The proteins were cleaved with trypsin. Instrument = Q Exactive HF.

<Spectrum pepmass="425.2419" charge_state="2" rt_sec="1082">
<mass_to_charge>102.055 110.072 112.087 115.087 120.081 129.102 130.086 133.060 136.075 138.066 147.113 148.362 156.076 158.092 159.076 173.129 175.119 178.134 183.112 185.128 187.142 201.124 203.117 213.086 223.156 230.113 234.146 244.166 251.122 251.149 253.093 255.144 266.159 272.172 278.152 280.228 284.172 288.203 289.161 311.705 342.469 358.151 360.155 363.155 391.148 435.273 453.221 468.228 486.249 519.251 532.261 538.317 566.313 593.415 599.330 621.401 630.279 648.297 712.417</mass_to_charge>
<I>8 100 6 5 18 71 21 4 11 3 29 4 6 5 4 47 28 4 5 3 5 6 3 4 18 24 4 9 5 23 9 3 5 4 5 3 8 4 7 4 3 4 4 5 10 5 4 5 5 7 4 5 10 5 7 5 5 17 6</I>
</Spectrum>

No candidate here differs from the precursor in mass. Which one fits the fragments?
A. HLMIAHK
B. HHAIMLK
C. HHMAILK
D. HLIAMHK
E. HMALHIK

HLIAMHK (D). Counting the matched b and y ions gives 6 for A, 2 for B, 2 for C, 8 for D and 3 for E.

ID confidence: 0.99
Peaks accounted for:
- imm H, 110.072
- y1-H2O, 129.102
- y1-NH3, 130.086
- y1, 147.113
- a2, 223.156
- b2, 251.149
- y2-H2O, 266.159
- y2, 284.172
- b4, 435.273
- y4, 486.249
- a5, 538.317
- b5, 566.313
- y5, 599.330
- y6, 712.417